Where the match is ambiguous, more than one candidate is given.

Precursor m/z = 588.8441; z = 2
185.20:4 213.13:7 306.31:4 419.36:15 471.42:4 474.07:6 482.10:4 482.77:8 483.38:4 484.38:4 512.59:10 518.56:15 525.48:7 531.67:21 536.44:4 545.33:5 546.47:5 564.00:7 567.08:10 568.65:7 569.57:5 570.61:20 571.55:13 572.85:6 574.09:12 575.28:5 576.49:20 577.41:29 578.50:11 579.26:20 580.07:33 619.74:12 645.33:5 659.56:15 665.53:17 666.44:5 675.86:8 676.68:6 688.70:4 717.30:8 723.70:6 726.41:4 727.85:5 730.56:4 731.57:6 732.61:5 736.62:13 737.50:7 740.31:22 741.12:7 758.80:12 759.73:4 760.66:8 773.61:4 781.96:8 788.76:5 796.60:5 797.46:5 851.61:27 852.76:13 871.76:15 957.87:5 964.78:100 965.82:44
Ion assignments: y2 +MR 306.31, y3 +L 419.36, y4 +V 518.56, y5 +F 665.53, y6 +A 736.62, y7 +D 851.61, y8 +L 964.78, b5 512.59, b6 +F 659.56, b8 +VL 871.76, precursor-H2O^2 580.07, y5 M+1 666.44, y6 M+1 737.50, y7 M+1 852.76, y8 M+1 965.82
Possible peptides:
#1 LVLDAFVLMR - 99%
Modified residues: none
Precursor mass error: -0.0 ppm
Intensity explained: 45%
Bond coverage: 7 of 9
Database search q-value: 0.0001

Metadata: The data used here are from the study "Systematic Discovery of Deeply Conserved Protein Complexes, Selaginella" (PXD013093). Sample: Selaginella moellendorffii. Native extract in Tris/NaCl/NP40 buffer; SEC or triple-column ion exchange (PolyWax, PolyWax, PolyCAT) HPLC fractionation; SP3 or ultrafiltration buffer exchange, reduction/alkylation, trypsin digest, C18 desalting; 75 min data-dependent LC-MS/MS on Orbitrap Fusion/Lumos. Sample details: run type: fraction series; material: green tissue; extract: native protein extract, size exclusion chromatography; fraction: SEC fraction 20. Cleaved with trypsin. The instrument used was Orbitrap Fusion Lumos. Fragment masses are of low resolution, good to about 0.5 m/z.